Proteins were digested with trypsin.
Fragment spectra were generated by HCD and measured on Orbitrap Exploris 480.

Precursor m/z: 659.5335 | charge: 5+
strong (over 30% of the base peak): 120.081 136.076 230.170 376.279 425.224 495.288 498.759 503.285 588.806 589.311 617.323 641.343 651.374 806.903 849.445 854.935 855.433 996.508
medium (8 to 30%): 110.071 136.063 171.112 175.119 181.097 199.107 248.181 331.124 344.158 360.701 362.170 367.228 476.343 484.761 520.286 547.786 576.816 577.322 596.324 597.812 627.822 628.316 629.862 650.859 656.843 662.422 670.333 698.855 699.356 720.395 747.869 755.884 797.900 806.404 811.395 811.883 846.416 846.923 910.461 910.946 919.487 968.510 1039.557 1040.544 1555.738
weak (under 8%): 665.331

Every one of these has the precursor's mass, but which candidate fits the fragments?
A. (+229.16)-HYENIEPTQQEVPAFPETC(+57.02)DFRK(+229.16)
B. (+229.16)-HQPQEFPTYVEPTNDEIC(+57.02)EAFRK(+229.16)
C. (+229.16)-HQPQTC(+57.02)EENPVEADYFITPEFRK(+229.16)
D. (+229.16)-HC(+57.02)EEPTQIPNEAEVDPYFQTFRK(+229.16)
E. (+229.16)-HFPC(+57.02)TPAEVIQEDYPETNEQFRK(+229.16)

(+229.16)-HQPQEFPTYVEPTNDEIC(+57.02)EAFRK(+229.16), labeled B.

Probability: 0.99
Explained peaks:
136.076  imm(Y)
425.224  b5 2+
230.170  intact tag
855.433  y12 2+ 13C
498.759  b6 2+
120.081  imm(F)
495.288  b2
588.806  b8-H2O 2+
996.508  b6
376.279  y1
806.903  y11 2+ 13C
849.445  b5
854.935  y12 2+
641.343  y8 2+
755.884  y10 2+
597.812  b8 2+
806.404  y11 2+
699.356  y9 2+ 13C
181.097  internal-PT-H2O
367.228  b1
171.112  internal-PT-CO
698.855  y9 2+
577.322  y7 2+ 13C
199.107  internal-PT
360.701  b4 2+
576.816  y7 2+
110.071  imm(H)
910.946  y13-NH3 2+
720.395  b4
846.923  y12-NH3 2+ 13C
520.286  y6 2+
910.461  y13-H2O 2+
662.422  y3-NH3
968.510  a6
344.158  internal-PTY-H2O
797.900  y11-NH3 2+
670.333  b9-H2O 2+
1039.557  y6
846.416  y12-NH3 2+
362.170  internal-PTY
331.124  internal-TND